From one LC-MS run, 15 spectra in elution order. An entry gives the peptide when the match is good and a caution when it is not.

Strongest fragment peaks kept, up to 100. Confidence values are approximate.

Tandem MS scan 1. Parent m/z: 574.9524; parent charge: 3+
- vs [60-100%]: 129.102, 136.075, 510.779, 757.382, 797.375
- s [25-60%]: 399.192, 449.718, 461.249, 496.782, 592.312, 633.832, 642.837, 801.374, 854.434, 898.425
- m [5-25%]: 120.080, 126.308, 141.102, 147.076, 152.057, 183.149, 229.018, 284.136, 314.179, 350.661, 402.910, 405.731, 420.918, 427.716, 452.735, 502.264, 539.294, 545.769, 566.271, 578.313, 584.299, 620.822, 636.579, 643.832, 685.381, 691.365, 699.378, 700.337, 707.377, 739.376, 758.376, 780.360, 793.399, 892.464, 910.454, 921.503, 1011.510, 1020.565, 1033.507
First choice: unassigned
Neutral mass: 1721.835 Da

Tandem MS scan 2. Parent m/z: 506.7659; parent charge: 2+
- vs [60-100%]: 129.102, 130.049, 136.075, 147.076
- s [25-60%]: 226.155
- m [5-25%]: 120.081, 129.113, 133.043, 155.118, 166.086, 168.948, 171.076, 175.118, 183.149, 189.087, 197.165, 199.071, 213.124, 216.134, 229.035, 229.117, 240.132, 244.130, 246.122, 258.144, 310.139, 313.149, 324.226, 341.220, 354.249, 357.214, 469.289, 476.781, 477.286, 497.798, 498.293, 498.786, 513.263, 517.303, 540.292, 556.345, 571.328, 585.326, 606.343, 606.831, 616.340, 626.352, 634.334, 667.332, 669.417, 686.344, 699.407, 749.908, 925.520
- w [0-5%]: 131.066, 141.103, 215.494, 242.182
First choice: no reliable match
Neutral mass: 1011.517 Da

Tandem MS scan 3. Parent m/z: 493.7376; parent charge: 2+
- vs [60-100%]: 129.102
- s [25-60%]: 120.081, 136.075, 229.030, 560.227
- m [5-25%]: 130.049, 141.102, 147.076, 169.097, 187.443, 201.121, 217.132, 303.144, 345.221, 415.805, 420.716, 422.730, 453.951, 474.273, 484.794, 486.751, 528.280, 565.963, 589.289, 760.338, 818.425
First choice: none found
Neutral mass: 985.461 Da

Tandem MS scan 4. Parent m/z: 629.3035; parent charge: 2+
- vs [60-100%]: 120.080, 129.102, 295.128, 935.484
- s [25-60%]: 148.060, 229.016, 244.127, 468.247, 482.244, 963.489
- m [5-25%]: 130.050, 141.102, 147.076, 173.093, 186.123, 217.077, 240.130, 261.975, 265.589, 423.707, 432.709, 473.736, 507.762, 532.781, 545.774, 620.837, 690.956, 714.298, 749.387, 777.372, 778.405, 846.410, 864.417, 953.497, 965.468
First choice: KRNC[Carbamidomethyl]FASVFE
Estimated confidence: 0.85
Not ruled out: something unlisted (prob. 0.15)
Theoretical neutral mass: 1256.5972 Da
Neutral mass: 1256.592 Da
Residues the ladder does not order: K1-A6
Fragment annotation:
120.080  imm. F
130.050  y1-18
148.060  y1
295.128  y2
423.707  b7-18^2
432.709  b7^2
473.736  b8-17^2
482.244  b8^2
749.387  a6
777.372  b6
846.410  b7-18
864.417  b7
935.484  a8
963.489  b8

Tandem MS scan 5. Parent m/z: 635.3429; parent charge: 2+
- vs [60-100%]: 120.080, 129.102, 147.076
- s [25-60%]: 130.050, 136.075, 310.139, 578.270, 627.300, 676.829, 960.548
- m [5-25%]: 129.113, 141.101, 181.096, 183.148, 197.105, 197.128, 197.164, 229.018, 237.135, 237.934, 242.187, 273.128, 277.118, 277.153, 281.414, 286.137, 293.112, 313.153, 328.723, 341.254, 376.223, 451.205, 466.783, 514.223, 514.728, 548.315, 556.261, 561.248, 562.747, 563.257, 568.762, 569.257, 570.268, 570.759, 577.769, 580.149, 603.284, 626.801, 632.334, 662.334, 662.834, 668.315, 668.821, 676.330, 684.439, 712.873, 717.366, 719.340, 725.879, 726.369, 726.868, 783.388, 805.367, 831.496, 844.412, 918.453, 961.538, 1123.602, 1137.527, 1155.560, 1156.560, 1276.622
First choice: KLKNSLFEYQ
Estimated confidence: 0.95
Theoretical neutral mass: 1268.6765 Da
Neutral mass: 1268.671 Da
Residues the ladder does not order: K1-L2, K3-L6, F7-E8
Fragment annotation:
120.080  imm. F
130.050  y1-17
136.075  imm. Y
147.076  y1
242.187  b2
293.112  y2-17
310.139  y2
684.439  b6
960.548  b8
1123.602  b9

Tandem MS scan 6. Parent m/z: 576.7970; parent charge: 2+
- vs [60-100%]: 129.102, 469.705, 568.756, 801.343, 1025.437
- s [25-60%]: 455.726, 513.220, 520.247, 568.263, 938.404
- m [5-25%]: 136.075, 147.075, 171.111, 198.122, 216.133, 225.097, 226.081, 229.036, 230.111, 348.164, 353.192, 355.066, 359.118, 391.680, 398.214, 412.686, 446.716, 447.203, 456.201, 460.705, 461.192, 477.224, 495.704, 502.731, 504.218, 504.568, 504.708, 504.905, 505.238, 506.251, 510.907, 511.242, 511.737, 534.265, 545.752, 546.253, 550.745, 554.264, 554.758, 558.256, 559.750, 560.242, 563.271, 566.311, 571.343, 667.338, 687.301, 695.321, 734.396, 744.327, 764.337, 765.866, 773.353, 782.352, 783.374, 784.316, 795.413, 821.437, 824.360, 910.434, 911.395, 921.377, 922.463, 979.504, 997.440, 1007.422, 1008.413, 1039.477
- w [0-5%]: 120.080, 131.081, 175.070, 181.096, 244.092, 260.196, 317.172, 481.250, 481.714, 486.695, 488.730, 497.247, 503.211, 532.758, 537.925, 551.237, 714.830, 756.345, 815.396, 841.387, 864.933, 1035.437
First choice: unassigned
Neutral mass: 1151.579 Da

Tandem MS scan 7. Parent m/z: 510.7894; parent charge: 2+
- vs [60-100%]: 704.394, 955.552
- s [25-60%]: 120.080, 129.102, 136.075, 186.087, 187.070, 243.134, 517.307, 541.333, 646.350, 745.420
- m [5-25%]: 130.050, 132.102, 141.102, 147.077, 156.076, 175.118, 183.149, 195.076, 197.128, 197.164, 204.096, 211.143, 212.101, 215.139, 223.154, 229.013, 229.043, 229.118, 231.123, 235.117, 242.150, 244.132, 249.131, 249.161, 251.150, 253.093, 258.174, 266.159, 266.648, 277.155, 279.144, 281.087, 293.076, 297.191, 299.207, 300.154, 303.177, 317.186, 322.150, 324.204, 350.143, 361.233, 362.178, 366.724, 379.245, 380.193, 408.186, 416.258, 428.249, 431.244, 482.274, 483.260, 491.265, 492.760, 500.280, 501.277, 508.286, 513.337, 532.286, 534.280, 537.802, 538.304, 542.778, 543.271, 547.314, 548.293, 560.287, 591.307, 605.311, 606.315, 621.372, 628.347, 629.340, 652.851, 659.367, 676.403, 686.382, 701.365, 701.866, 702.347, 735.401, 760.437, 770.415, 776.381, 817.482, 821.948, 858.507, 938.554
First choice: KAVEIYIQG
Estimated confidence: 0.95
Theoretical neutral mass: 1019.5651 Da
Neutral mass: 1019.564 Da
Residues the ladder does not order: K1-V3, Q8-G9
Fragment annotation:
136.075  imm. Y
186.087  y2-18
187.070  y2-17
204.096  y2
299.207  b3
300.154  y3-17
428.249  b4
513.337  a5
541.333  b5
676.403  a6
686.382  b6-18
704.394  b6
817.482  b7
Probably mixed in: KHLEINPDHPIVETLRQ [z=4] - y1 147.077, b2 266.159, y2 303.177, b3 379.245, y3 416.258, b4 508.286, y4 517.307, b5 621.372, y5 646.350, y6 745.420, y7 858.507, y8 955.552

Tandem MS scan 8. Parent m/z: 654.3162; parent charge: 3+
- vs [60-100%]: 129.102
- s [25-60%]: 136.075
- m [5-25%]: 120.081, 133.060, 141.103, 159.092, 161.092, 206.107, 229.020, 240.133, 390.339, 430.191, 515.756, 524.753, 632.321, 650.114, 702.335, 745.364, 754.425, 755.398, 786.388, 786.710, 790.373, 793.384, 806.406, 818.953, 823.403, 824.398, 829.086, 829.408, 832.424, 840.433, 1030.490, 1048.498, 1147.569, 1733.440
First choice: unidentified
Neutral mass: 1959.927 Da

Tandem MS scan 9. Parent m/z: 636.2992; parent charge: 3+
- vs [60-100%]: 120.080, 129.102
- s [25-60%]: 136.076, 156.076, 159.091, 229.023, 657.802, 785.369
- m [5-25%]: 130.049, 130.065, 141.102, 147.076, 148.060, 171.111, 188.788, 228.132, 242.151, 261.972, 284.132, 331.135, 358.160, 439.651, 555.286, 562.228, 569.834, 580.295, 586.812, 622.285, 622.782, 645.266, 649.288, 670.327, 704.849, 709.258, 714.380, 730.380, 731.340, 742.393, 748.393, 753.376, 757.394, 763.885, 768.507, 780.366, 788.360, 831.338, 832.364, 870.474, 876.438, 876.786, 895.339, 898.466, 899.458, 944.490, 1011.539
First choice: KC[Carbamidomethyl]NAHYNLQNAFNLAE
Estimated confidence: 0.90
Theoretical neutral mass: 1905.8792 Da
Neutral mass: 1905.876 Da
Residues the ladder does not order: K1-N10, L14-A15
Fragment annotation:
120.080  imm. F
130.049  y1-18
136.076  imm. Y
148.060  y1
622.285  b10^2
622.782  b10^2 13C
649.288  b11-17^2
657.802  b11^2
731.340  b12^2
788.360  b13^2

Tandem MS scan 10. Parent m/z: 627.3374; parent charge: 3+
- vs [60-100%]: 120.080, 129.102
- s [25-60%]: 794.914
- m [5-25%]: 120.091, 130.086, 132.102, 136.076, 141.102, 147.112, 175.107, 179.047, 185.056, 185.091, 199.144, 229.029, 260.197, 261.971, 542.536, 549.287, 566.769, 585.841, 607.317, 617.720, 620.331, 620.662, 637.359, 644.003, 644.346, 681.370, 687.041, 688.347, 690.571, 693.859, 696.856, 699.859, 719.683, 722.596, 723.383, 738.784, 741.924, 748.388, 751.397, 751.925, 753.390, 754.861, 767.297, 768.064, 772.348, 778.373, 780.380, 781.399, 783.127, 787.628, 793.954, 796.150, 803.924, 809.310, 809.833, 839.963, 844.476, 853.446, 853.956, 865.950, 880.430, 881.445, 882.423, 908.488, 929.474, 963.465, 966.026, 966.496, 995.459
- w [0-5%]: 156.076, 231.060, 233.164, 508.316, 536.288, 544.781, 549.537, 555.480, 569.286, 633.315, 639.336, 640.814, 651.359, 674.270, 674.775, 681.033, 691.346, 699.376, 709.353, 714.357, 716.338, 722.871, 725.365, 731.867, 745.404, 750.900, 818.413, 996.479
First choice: KNFGLYNERVGNLTVVG
Estimated confidence: 0.90
Theoretical neutral mass: 1878.9952 Da
Neutral mass: 1878.990 Da
Residues the ladder does not order: K1-Y6, N7-N12, V16-G17
Fragment annotation:
120.080  imm. F
136.076  imm. Y
175.107  y2
688.347  b12-17^2
696.856  b12^2
723.383  b6
753.390  b13^2
794.914  b14-18^2
803.924  b14^2
853.446  b15^2

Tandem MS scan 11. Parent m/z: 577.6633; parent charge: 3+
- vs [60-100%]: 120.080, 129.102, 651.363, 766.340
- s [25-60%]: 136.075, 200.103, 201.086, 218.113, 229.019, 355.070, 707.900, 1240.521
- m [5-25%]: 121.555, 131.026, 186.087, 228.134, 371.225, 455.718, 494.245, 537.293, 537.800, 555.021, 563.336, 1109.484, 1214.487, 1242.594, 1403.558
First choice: KEIKNYIQGINLVQA
Estimated confidence: 0.90
Theoretical neutral mass: 1729.9727 Da
Neutral mass: 1729.968 Da
Residues the ladder does not order: K1-I3, K4-G9, I10-N11, Q14-A15
Fragment annotation:
136.075  imm. Y
200.103  y2-18
201.086  y2-17
218.113  y2
371.225  b3
537.800  b9^2
651.363  b11^2
707.900  b12^2

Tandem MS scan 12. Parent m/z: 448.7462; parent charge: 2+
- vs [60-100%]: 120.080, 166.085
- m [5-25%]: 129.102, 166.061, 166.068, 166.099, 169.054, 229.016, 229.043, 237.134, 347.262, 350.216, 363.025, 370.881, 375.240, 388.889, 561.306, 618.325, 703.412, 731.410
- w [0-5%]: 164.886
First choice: KFVADGIF
Estimated confidence: 0.85
Not ruled out: something unlisted (prob. 0.15)
Theoretical neutral mass: 895.4804 Da
Neutral mass: 895.478 Da
Residues the ladder does not order: K1-V3, A4-D5
Fragment annotation:
120.080  imm. F
166.085  y1
375.240  b3
561.306  b5
618.325  b6
703.412  a7
731.410  b7

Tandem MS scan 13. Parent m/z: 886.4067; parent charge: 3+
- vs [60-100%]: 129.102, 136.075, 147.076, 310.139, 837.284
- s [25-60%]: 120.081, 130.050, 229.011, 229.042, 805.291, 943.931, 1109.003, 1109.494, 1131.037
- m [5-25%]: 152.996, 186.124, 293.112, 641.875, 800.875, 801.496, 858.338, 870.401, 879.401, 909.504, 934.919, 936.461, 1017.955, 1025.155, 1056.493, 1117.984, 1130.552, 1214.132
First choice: unassigned
Neutral mass: 2656.198 Da

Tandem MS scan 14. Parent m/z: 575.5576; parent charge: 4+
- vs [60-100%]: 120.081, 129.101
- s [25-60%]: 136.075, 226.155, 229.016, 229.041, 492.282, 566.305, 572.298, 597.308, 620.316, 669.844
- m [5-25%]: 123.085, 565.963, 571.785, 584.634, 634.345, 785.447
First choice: KRFGPYYTEPVIAGLDPKTF
Estimated confidence: 0.60
Not ruled out: something unlisted (prob. 0.40)
Neutral mass: 2298.201 Da
Fragment annotation:
120.081  imm. F
136.075  imm. Y
492.282  y4
571.785  b9^2
620.316  b10^2
669.844  b11^2

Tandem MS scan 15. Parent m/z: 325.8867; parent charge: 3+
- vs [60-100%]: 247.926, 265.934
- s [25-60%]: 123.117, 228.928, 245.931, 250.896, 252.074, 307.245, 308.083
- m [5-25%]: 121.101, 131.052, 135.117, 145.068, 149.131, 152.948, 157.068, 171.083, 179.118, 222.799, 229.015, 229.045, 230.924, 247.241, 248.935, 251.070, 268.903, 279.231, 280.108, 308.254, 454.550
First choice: unidentified
Neutral mass: 974.638 Da

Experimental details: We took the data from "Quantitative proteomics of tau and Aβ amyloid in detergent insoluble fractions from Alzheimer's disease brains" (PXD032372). The sample material stems from Homo sapiens. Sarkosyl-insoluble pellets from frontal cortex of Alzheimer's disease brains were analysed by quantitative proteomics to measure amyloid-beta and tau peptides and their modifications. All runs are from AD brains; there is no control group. Sample conditions: material: frontal cortex; clinical group: Alzheimer's disease. Digestion of the proteins employed Lys-N. Measured on Orbitrap Eclipse (HCD).